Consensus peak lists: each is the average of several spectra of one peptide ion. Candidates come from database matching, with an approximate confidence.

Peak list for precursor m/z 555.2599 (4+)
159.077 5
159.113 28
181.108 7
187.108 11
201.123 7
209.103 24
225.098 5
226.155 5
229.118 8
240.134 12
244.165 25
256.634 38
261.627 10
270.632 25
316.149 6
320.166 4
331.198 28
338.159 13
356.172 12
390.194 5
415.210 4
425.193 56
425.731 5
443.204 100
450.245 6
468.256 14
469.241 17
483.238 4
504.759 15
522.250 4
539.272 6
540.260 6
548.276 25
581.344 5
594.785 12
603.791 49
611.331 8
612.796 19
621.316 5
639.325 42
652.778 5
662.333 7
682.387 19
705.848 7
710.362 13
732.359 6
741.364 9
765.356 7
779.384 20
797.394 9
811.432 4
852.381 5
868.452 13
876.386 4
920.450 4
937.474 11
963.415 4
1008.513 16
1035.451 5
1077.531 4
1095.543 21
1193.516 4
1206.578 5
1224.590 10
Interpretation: HAFSPVASVESAS(ph)GETLHSPK - 99%
Mods: phosphorylation on S13 | Share of listed intensity explained: 81% | Bond coverage: 16 of 20 | Protein: Alpha-2-HS-glycoprotein (Ahsg, P29699) | Location: 302-322 | Order not fixed by the main ion series: H1-A2, V9-E10, S11-A12, P20-K21
Peak identities: b4 = 443.204 | b4-H2O = 425.193 | b6 = 639.325 | y3 = 331.198 | int. SV-CO = 159.113 | y11-H3PO4++ = 548.276 | y2 = 244.165 | b5++ = 270.632 | b2 = 209.103 | y11-H3PO4 = 1095.543 | b8-H2O = 779.384 | y12-H3PO4++ = 612.796 | y6 = 682.387 | y9-H3PO4++ = 469.241 | y10-H3PO4 = 1008.513 | y10-H3PO4++ = 504.759 | y4 = 468.256 | b7 = 710.362 | b3-H2O = 338.159 | y8 = 868.452 | b3 = 356.172 | int. SV = 187.108 | y9-H3PO4 = 937.474 | b5-H2O++ = 261.627 | y12-H3PO4 = 1224.590 | b8 = 797.394 | y15-H3PO4++ = 741.364 | a6 = 611.331 | int. VE = 229.118 | y14-H3PO4++ = 705.848 | int. VE-CO = 201.123 | a2 = 181.108 | y13-H3PO4++ = 662.333 | y4-H2O = 450.245 | b5 = 540.260 | int. SVE = 316.149 | y5 = 581.344 | int. AS = 159.077 | y9 = 1035.451 | int. HS = 225.098 | b8-H2O++ = 390.194 | y2-H2O = 226.155 | y12-H2O++ = 652.778 | b6-H2O = 621.316 | b6++ = 320.166 | b5-H2O = 522.250 | y7 = 811.432 | y11 = 1193.516 | a4 = 415.210

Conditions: Sample: Mus musculus. Fragmented using HCD.